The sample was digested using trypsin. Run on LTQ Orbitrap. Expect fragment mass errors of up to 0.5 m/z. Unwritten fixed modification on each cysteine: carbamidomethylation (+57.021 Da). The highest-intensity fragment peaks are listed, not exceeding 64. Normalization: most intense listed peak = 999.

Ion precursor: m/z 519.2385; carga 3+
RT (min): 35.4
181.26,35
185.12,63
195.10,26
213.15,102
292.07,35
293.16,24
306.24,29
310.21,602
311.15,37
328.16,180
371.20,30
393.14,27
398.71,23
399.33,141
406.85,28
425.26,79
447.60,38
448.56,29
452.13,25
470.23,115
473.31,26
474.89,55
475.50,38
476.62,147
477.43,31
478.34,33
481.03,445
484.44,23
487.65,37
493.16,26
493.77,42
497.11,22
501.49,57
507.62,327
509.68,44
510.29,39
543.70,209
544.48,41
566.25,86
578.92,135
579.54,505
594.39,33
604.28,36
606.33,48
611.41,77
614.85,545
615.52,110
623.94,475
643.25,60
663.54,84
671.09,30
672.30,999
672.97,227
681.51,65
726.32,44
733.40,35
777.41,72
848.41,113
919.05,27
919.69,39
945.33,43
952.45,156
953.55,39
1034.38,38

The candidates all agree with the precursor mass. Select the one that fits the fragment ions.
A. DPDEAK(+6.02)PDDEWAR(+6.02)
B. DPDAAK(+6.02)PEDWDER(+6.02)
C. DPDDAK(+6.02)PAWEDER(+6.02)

Chosen: B (DPDAAK(+6.02)PEDWDER(+6.02)). Matched b and y ions by option: 7 for A, 21 for B and 10 for C.

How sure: very high
Peak labels: 181.26 is y1; 310.21 is y2; 425.26 is y3; 611.41 is y4; 726.32 is y5; 952.45 is y7; 476.62 is y7²⁺; 543.70 is y8²⁺; 579.54 is y9²⁺; 614.85 is y10²⁺; 672.30 is y11²⁺; 481.03 is y12³⁺; 213.15 is b2; 328.16 is b3; 399.33 is b4; 470.23 is b5; 604.28 is b6; 473.31 is b9²⁺; 566.25 is b10²⁺; 623.94 is b11²⁺; 663.54 is y11-H2O²⁺; 195.10 is b2-H2O; 185.12 is a2; 953.55 is y7 13C